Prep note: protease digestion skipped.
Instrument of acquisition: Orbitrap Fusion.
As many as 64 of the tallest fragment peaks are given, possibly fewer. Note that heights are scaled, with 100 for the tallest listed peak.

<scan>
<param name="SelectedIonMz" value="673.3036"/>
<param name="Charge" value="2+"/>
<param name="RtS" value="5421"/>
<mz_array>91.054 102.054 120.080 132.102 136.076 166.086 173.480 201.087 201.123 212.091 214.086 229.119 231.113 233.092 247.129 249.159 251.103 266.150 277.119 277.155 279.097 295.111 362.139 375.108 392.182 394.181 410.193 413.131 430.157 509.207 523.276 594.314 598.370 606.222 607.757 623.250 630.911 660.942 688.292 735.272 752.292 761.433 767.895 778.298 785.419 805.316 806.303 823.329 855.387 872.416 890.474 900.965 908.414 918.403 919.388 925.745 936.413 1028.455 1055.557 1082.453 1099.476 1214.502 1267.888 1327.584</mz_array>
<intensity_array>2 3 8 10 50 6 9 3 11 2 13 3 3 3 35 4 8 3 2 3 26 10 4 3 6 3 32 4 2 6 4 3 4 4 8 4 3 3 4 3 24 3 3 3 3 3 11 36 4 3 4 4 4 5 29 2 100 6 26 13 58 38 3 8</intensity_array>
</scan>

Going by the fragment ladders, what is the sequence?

Precursor m/z 673.3036, charge 2+, neutral mass 1344.593 Da.

y series, read from the C-terminus, starting from water plus a proton (19.018):
y1 132.102: +113.084 = L/I
y2 247.129: +115.027 = D
y3 410.193: +163.064 = Y
y4 523.276: +113.083 = L/I
y5 594.314: +71.038 = A
What remains between the final y ion and the whole peptide (MH+)? 751.29 = a stretch that the mass alone does not identify

b ions: N-terminus first, starting mass one proton (1.007):
b2 295.111: +294.104 = tentatively F + M(+15.99), or M + Y, order unknown
b3 394.181: +99.070 = V
b4 509.207: +115.026 = D
b5 623.250: +114.043 = N
b6 752.292: +129.042 = E
b7 823.329: +71.037 = A
b8 936.413: +113.084 = L/I
b9 1099.476: +163.063 = Y
b10 1214.502: +115.026 = D
Delta mass, final b ion to full peptide (MH+ minus water): 113.09 = L/I

From these steps alone: <294.104>VDNEALYDL. L = Leu or Ile.

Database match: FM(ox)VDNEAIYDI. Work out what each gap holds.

FM(ox) accounts for the 294.104 gap (calc. 294.104).
Its calculated mass is 1344.591 Da, and the precursor gives 1344.593.

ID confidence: 99%
Peak labels:
ion	m/z
y1 +I	132.102
y2 +D	247.129
y3 +Y	410.193
y4 +I	523.276
y5 +A	594.314
b2 +FM(ox)	295.111
b3 +V	394.181
b4 +D	509.207
b5 +N	623.250
b6 +E	752.292
b7 +A	823.329
b8 +I	936.413
b9 +Y	1099.476
b10 +D	1214.502
y2-H2O	229.119
y3-H2O	392.182
b2-CH4SO	231.113
b5-NH3	606.222
b6-CH4SO	688.292
b6-NH3	735.272
b7-H2O	805.316
b7-NH3	806.303
b8-CH4SO	872.416
b8-H2O	918.403
b8-NH3	919.388
b9-NH3	1082.453
a8	908.414
int. EA	201.087
int. IY-CO	249.159
int. YD-CO	251.103
int. IY	277.155
int. YD	279.097
int. M(ox)VD	362.139
int. DNEA	430.157
immonium E	102.054
immonium F	120.080
immonium Y	136.076